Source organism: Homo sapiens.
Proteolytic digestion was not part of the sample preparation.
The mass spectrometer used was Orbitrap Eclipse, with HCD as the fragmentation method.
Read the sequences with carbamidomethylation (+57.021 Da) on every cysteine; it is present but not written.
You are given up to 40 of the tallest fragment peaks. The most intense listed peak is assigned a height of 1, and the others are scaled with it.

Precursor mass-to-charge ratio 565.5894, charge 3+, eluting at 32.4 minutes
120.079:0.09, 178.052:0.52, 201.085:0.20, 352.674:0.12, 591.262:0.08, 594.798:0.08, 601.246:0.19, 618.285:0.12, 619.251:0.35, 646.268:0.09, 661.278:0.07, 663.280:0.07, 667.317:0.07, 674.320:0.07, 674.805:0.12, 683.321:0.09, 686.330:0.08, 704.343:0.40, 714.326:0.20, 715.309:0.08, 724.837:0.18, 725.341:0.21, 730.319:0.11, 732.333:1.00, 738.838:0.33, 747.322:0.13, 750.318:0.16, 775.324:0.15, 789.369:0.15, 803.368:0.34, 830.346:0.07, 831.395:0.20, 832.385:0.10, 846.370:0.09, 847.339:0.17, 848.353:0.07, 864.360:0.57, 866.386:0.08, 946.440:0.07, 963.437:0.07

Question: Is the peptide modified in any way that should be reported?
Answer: No modification to report.

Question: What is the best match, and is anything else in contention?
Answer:
1. EDRMSLVNSRCQEA: almost certain

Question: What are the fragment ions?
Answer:
201.09,y2-H2O
594.80,b10++
601.25,b5-H2O
619.25,b5
646.27,y5-NH3
663.28,y5
674.81,b11++
704.34,a6
714.33,b6-H2O
715.31,b6-NH3
730.32,b12-NH3++
732.33,b6
738.84,b12++
750.32,y6
803.37,b13++
831.40,b7
847.34,y7-NH3
864.36,y7
963.44,y8

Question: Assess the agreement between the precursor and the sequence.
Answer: Computed m/z 565.5910, giving -2.8 ppm error.